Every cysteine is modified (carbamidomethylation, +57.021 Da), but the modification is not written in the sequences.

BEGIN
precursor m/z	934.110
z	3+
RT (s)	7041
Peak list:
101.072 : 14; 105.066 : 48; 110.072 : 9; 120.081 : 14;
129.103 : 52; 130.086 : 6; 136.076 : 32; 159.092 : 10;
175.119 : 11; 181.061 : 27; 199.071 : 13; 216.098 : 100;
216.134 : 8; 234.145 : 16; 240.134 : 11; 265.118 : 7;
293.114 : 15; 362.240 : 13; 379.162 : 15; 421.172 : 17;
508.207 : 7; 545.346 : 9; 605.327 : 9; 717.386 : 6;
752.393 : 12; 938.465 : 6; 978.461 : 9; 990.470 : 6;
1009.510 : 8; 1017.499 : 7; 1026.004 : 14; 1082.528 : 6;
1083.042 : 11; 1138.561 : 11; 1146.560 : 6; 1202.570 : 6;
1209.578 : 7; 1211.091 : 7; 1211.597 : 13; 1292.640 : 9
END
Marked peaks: y(2) +SK at 234.145, y(3) +K at 362.240, y(5) +NE at 605.327, y(6) +F at 752.393, y(7) +W at 938.465, y(8) +A at 1009.510, y(9) +E at 1138.561, y(10) +A at 1209.578, y(16)(2+) at 990.470, y(17)(2+) +A at 1026.004, y(18)(2+) +L at 1082.528, y(19)(2+) +Q at 1146.560, y(20)(2+) +E at 1211.091, y(21)(2+) +Y at 1292.640, b(2) +SQ at 216.098, b(3) +Y at 379.162, b(4) +E at 508.207, y(1)-H2O at 129.103, y(1)-NH3 at 130.086, y(2)-H2O at 216.134, y(17)-NH3(2+) at 1017.499, y(20)-NH3(2+) at 1202.570, b(2)-NH3 at 199.071, YE-CO internal at 265.118, YE internal at 293.114, QYE internal at 421.172, imm. Q at 101.072, imm. F at 120.081, imm. Y at 136.076, imm. W at 159.092, y(20)(2+) M+1 at 1211.597
Candidate: SQYEQLAEQNRKDAEAWFNEKSK as its M+1 isotope
Certainty: 60%
Could also be: SQYEQ[Deamidated]LAEQNRKDAEAWFNEKSK, 30%
Source protein: Keratin, type I cytoskeletal 10 (KRT10, P13645); Location: 323-345; Protein's organism: Homo sapiens; Neutral mass: 2799.308 Da (M+1 peak)

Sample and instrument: In terms of species, the sample is from Homo sapiens. Experimental condition: material: peripheral blood mononuclear cells; treatment: untreated control; extract: cytoplasmic proteins; method: LC-MS/MS, Q Exactive. The protein sample was treated with trypsin for digestion. Note that fragmentation was by HCD.